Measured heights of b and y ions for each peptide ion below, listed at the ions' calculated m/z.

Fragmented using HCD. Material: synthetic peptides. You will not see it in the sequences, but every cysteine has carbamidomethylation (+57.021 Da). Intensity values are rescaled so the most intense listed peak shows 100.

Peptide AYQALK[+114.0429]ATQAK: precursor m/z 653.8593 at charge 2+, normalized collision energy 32
147.113 = 10% = y1; 218.150 = 18% = y2; 235.108 = 28% = b2; 346.208 = 12% = y3; 363.166 = 49% = b3; 380.719 = 5% = y6++; 434.203 = 33% = b4; 437.261 = 8% = y7++; 447.256 = 32% = y4; 472.780 = 3% = y8++
518.293 = 62% = y5; 536.809 = 9% = y9++; 547.287 = 9% = b5; 618.341 = 7% = y10++; 760.431 = 73% = y6; 789.425 = 5% = b6; 860.462 = 3% = b7; 873.515 = 60% = y7; 944.552 = 100% = y8; 961.510 = 1% = b8
1072.611 = 28% = y9; 1089.569 = 1% = b9

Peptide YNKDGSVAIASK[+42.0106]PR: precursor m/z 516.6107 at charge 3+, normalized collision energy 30
136.074 = 9% = immonium Y; 175.119 = 1% = y1; 265.158 = 4% = y4++; 272.172 = 16% = y2; 278.114 = 2% = b2; 300.677 = 8% = y5++; 357.219 = 3% = y6++; 382.682 = 3% = b7++; 406.208 = 1% = b3; 418.201 = 8% = b8++
442.277 = 10% = y3; 521.235 = 1% = b4; 529.309 = 69% = y4; 578.257 = 1% = b5; 600.346 = 100% = y5; 665.289 = 6% = b6; 713.430 = 31% = y6; 764.357 = 12% = b7; 784.468 = 12% = y7; 835.394 = 39% = b8
948.479 = 4% = b9

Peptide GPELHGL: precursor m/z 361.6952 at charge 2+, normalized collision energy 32
132.102 = 13% = y1; 155.081 = 29% = b2; 189.123 = 16% = y2; 267.637 = 12% = b5++; 284.124 = 7% = b3; 326.182 = 100% = y3; 333.184 = 48% = y6++; 439.266 = 17% = y4; 534.267 = 5% = b5; 568.309 = 37% = y5
665.362 = 3% = y6

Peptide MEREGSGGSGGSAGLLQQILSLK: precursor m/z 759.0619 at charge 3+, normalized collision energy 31
147.113 = 32% = y1; 260.197 = 25% = y2; 261.090 = 5% = b2; 347.229 = 95% = y3; 415.261 = 3% = y7++; 417.191 = 4% = b3; 446.185 = 4% = b9++; 460.313 = 53% = y4; 471.803 = 7% = y8++; 474.696 = 4% = b10++
503.206 = 10% = b11++; 546.234 = 6% = b4; 546.722 = 16% = b12++; 573.397 = 29% = y5; 582.241 = 8% = b13++; 592.374 = 2% = y11++; 603.255 = 7% = b5; 610.752 = 34% = b14++; 667.294 = 17% = b15++; 690.288 = 7% = b6
701.456 = 48% = y6; 723.836 = 8% = b16++; 747.309 = 8% = b7; 787.865 = 8% = b17++; 804.331 = 17% = b8; 829.514 = 86% = y7; 851.894 = 14% = b18++; 891.362 = 17% = b9; 908.436 = 7% = b19++; 942.598 = 100% = y8
948.384 = 13% = b10; 1005.405 = 24% = b11; 1055.682 = 20% = y9; 1092.438 = 20% = b12; 1112.704 = 62% = y10; 1163.475 = 18% = b13; 1183.741 = 16% = y11; 1220.496 = 61% = b14; 1270.773 = 3% = y12; 1327.794 = 2% = y13
1333.580 = 30% = b15; 1446.664 = 15% = b16; 1574.723 = 4% = b17

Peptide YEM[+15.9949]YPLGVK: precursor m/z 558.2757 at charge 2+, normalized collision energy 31
147.113 = 24% = y1; 246.181 = 7% = y2; 293.113 = 44% = b2; 303.203 = 27% = y3; 412.223 = 6% = y7++; 416.287 = 9% = y4; 440.149 = 25% = b3; 476.744 = 3% = y8++; 513.340 = 100% = y5; 603.212 = 1% = b4
676.403 = 65% = y6; 823.438 = 76% = y7; 952.481 = 36% = y8; 969.439 = 1% = b8

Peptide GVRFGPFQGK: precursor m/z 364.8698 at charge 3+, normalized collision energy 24
147.113 = 8% = y1; 157.097 = 4% = b2; 157.103 = 2% = b3++; 204.134 = 28% = y2; 259.148 = 7% = b5++; 288.661 = 45% = y5++; 307.674 = 26% = b6++; 313.198 = 18% = b3; 317.171 = 3% = y6++; 332.193 = 22% = y3
381.208 = 2% = b7++; 460.267 = 7% = b4; 468.756 = 76% = y8++; 479.261 = 57% = y4; 517.288 = 100% = b5; 518.290 = 34% = y9++; 576.314 = 25% = y5; 614.341 = 1% = b6; 633.336 = 6% = y6; 761.409 = 5% = b7
780.404 = 1% = y7